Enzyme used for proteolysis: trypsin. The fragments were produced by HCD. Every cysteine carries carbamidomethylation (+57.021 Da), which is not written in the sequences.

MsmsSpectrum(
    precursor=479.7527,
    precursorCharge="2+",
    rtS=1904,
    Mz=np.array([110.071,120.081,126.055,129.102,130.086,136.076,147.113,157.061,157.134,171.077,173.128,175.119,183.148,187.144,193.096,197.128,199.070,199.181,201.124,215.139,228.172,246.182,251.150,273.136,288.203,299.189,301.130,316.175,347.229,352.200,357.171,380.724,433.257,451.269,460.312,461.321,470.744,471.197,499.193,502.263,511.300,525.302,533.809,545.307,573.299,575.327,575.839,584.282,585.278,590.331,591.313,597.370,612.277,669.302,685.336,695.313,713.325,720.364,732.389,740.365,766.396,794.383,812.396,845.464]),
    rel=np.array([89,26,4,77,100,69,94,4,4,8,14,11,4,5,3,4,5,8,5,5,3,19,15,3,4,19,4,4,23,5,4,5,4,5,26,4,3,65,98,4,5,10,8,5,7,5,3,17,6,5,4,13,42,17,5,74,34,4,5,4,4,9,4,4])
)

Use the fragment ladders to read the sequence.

The 2+ precursor ion, m/z 479.7527, has neutral mass 957.491 Da.

y ions, from the C-terminus, starting at water plus a proton (19.018):
y1 147.113: +128.095 = K
y2 246.182: +99.069 = V
y3 347.229: +101.047 = T
y4 460.312: +113.083 = L/I
y5 597.370: +137.058 = H
From the final y ion to the whole peptide (MH+): 361.13 = an unresolved gap

b ladder from the N-terminus, baseline proton = 1.007:
b ion 199.070: +198.063 = an unresolved gap
b ion 499.193: +300.123 = a gap that fits H + Y, or N + W (order open)
b ion 612.277: +113.084 = L/I
b ion 713.325: +101.048 = T
b ion 812.396: +99.071 = V
Beyond the last b ion, up to the whole peptide (MH+, less water): 128.09 = K

Between the cleavages of b 199.070 and y 597.370, by the precursor mass: 163.07 = Y

That gives <gap 198.063>YHLTVK; these steps do not settle the rest. Any L could be I.

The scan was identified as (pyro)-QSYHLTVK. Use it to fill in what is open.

- (pyro)-QS: calculated 198.064, observed 198.063
Calculated mass 957.492 Da; observed 957.491 Da.

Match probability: 0.99
Interpreted peaks: 147.113: y1, 246.182: y2, 347.229: y3, 460.312: y4, 597.370: y5, 299.189: y5++, 380.724: y6++, 199.070: b2, 499.193: b4, 612.277: b5, 713.325: b6, 357.171: b6++, 812.396: b7, 129.102: y1-H2O, 130.086: y1-NH3, 228.172: y2-H2O, 695.313: b6-H2O, 794.383: b7-H2O, 171.077: a2, 471.197: a4, 584.282: a5, 470.744: parent-H2O++, 173.128: int(TV-CO), 187.144: int(LT-CO), 197.128: int(LT-H2O), 201.124: int(TV), 215.139: int(LT), 251.150: int(HL), 273.136: int(YH-CO), 301.130: int(YH), 352.200: int(HLT), 451.269: int(HLTV), 110.071: imm(H), 136.076: imm(Y)